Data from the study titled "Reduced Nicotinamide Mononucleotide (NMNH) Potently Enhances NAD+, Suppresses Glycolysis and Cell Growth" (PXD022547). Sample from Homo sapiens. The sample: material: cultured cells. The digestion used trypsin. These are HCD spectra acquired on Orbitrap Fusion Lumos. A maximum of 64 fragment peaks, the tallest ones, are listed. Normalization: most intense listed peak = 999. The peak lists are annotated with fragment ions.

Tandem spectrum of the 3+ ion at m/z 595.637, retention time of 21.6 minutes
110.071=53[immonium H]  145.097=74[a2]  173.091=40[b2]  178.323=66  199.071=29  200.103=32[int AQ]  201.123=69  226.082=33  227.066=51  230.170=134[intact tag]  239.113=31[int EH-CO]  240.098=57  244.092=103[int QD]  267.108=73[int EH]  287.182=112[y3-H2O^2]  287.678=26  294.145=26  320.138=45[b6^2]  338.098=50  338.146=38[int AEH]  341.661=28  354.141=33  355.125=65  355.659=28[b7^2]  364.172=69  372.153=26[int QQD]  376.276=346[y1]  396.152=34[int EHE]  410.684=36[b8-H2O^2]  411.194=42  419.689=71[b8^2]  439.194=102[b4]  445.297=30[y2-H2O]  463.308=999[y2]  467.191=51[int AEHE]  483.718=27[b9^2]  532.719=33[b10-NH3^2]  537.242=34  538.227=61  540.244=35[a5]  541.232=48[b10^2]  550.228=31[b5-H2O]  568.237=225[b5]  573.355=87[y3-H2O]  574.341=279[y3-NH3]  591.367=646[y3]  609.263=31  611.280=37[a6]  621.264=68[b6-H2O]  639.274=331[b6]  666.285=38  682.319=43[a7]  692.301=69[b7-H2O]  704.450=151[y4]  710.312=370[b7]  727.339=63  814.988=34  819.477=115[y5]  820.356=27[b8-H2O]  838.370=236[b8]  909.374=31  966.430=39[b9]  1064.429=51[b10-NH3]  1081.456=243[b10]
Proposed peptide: TAEHEAAQQDLQSK(+229.16)
Confidence: 0.99
Mods: a TMT 6/10/11-plex tag on K14 | Molecular formula: C71[13C]4H122N21[15N]O28 | Theoretical neutral mass: 1783.8903 Da | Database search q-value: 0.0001 | Measured neutral mass: 1783.889 Da | Residues whose order the peaks leave open: T1-A2, E3-H4